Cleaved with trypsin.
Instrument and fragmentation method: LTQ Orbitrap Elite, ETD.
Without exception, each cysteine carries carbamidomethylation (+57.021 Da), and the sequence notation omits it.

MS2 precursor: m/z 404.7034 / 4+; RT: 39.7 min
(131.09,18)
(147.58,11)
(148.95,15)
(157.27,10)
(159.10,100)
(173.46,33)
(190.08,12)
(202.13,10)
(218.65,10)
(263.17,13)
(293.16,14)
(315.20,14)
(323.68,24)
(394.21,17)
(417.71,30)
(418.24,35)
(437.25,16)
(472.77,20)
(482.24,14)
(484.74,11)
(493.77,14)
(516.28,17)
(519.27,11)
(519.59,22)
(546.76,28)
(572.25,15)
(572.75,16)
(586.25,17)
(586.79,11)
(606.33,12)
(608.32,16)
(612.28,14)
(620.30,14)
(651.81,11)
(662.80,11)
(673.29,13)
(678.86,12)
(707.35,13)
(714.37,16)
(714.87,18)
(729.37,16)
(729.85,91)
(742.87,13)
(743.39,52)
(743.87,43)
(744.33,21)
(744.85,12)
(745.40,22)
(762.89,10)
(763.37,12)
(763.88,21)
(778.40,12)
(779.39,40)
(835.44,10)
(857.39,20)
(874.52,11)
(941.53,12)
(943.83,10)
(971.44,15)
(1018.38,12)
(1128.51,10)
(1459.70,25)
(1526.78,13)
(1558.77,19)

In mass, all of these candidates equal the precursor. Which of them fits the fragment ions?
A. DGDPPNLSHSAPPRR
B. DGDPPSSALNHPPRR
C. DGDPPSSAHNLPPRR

Option: B; peptide: DGDPPSSALNHPPRR. Matching the c and z ions to the spectrum gives 8 for A, 16 for B and 13 for C.

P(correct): 99%
Fragment ions: z1 at 159.10, z2 at 315.20, z5²⁺ at 323.68, z7²⁺ at 437.25, z8²⁺ at 472.77, z9²⁺ at 516.28, z11²⁺ at 608.32, z13²⁺ at 714.37, z14²⁺ at 742.87, c2 at 190.08, c6 at 586.25, c8 at 744.33, c9 at 857.39, c10 at 971.44, c13²⁺ at 651.81, c14²⁺ at 729.85, z13²⁺ 13C at 714.87